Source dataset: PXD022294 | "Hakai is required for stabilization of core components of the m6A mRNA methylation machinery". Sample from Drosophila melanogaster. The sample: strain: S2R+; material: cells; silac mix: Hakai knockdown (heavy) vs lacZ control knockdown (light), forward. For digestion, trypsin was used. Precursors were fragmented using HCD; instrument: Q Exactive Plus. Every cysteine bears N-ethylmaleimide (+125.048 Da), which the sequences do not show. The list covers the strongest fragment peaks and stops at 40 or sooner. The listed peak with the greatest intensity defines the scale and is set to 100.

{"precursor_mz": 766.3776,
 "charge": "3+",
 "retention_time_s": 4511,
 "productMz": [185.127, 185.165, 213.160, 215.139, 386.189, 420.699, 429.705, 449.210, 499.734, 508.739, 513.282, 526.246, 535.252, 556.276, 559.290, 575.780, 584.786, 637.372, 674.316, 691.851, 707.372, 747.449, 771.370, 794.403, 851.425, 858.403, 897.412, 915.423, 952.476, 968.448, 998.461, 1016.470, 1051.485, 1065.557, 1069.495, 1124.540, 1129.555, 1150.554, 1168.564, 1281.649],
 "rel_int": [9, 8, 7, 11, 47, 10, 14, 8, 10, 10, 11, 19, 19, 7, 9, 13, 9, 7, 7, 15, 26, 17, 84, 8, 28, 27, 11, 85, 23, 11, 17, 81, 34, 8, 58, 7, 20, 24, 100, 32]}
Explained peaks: y1+ +R[Label:13C(6)15N(4)] 185.127; y4+ +M[Oxidation]NI 559.290; y5+ +D 674.316; y6+ +P 771.370; y6++ 386.189; y7+ +S 858.403; y7++ 429.705; y8+ +G 915.423; y9+ +T 1016.470; y9++ 508.739; y10+ +I 1129.555; b2+ +VI 213.160; b4+ +YH 513.282; b8+ 968.448; b9+ +T 1069.495; b9++ 535.252; b10+ +V 1168.564; b10++ 584.786; b11+ +I 1281.649; b12++ +T 691.851; y6-CH4SO+ 707.372; y7-CH4SO+ 794.403; y7-H2O++ 420.699; y8-CH4SO+ 851.425; y8-H2O+ 897.412; y8-H2O++ 449.210; y9-CH4SO+ 952.476; y9-H2O+ 998.461; y9-H2O++ 499.734; y10-CH4SO+ 1065.557; y10-H2O++ 556.276; b9-H2O+ 1051.485; b9-H2O++ 526.246; b10-H2O+ 1150.554; b10-H2O++ 575.780; a2+ 185.165; int(IT) 215.139
Call: VIYHPNEDTVITGSPDM[Oxidation]NIR[Label:13C(6)15N(4)] (99%)
Mods: oxidation on M17 and a heavy SILAC label on R20
Elemental formula: C92[13C]6H155N23[15N]4O34S
Intensity explained: 97%
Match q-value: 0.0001
Taxon: Drosophila melanogaster
Precursor neutral mass: 2296.111 Da